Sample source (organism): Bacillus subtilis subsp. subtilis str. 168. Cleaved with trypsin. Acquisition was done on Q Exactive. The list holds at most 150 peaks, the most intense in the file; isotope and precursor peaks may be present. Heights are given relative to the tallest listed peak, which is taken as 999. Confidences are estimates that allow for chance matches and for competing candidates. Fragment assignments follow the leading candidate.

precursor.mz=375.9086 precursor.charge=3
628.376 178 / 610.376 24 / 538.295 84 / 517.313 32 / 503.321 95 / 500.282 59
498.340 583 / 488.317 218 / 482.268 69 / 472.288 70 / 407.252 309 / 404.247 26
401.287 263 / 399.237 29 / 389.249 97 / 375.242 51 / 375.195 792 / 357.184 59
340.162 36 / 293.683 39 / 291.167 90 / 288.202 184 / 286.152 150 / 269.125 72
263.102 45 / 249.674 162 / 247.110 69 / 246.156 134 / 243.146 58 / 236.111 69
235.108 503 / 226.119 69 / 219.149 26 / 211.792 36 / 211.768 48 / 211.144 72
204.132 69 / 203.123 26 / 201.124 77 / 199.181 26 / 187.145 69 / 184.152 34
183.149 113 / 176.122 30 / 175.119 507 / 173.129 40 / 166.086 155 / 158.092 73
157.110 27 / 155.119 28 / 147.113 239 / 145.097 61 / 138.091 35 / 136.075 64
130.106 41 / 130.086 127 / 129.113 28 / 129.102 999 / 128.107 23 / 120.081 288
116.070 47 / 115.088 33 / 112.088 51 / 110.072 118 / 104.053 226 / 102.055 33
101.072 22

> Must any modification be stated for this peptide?
No modification to report.

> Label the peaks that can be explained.
175.119: y1
288.202: y2
401.287: y3
498.340: y4
249.674: y4++
286.152: b2
399.237: b3
500.282: b4
628.376: b5
157.110: y1-H2O
158.092: y1-NH3
269.125: b2-NH3
482.268: b4-H2O
102.055: a1
472.288: a4
112.088: R-NH3 immonium
129.113: R immonium
176.122: y1 M+1

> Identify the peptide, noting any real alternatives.
ERITKPLIR
Certainty: probable

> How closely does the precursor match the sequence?
+0.9 ppm, based on a calculated m/z of 375.9083.

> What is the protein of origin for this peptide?
Putative formate dehydrogenase YrhE (yrhE, Q795Y4), residues 319 to 327 (not unique: other genes encoding it, 1).

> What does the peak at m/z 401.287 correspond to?
Identity of m/z 401.287: y3 - the last 3 residues (LIR), charge 1+.